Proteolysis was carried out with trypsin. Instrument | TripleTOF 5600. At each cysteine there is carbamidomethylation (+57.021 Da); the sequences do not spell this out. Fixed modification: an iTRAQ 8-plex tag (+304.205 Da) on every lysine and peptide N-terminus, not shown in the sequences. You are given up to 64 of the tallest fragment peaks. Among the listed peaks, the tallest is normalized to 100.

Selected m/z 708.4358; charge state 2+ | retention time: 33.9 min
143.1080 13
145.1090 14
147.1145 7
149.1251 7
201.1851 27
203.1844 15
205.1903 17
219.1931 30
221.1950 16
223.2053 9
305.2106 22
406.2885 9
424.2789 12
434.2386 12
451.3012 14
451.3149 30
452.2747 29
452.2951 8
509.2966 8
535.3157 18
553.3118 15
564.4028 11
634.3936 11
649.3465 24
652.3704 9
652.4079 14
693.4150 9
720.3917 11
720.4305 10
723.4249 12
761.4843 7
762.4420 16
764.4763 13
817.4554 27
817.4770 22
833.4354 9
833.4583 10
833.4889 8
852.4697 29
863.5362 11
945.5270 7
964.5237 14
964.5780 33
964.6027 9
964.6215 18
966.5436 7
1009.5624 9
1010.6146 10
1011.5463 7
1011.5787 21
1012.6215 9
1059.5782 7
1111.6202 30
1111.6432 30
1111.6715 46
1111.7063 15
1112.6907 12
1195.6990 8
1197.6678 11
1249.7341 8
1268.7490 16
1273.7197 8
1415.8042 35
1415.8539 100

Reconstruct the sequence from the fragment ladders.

In neutral form, the 2+ precursor at m/z 708.4358 has a mass of 1414.857 Da.

y ions: C-terminus first, starting mass water plus a proton (19.018):
y1 451.3149: +432.2971 = K(+304.21)
y2 564.4028: +113.0879 = L/I
y4 764.4763: +200.0735 = perhaps A + E (order unknown)
y5 863.5362: +99.0599 = V
y6 964.6027: +101.0665 = T
End of the y ladder to MH+: 451.26 = F with the terminal +304.21

In the b series, reading runs from the N-terminus and begins at a proton (1.007):
b1 452.2747: +451.2674 = F with the terminal +304.21
b3 652.4079: +200.1332 = perhaps L/I + S, or T + V (order unknown)
b5 852.4697: +200.0618 = perhaps A + E (order unknown)
Subtracting water and the last b ion from MH+: 545.38 = perhaps K(+304.21) + L/I (order unknown)

Putting the steps together: FTV[gap 200.0618]LK. This is not a full sequence. L is written for L/I.

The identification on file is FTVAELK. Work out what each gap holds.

AE weighs 200.080, for the gap of 200.0618.
Calculated mass 1414.865 Da; observed 1414.857 Da.

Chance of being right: 0.95
Fragment matches: 305.2106 = whole tag, 424.2789 = a1+, 451.3149 = y1+, 452.2747 = b1+, 535.3157 = b2-H2O+, 564.4028 = y2+, 634.3936 = b3-H2O+, 652.4079 = b3+, 723.4249 = b4+, 764.4763 = y4+, 852.4697 = b5+, 863.5362 = y5+, 964.6027 = y6+, 1415.8539 = prec+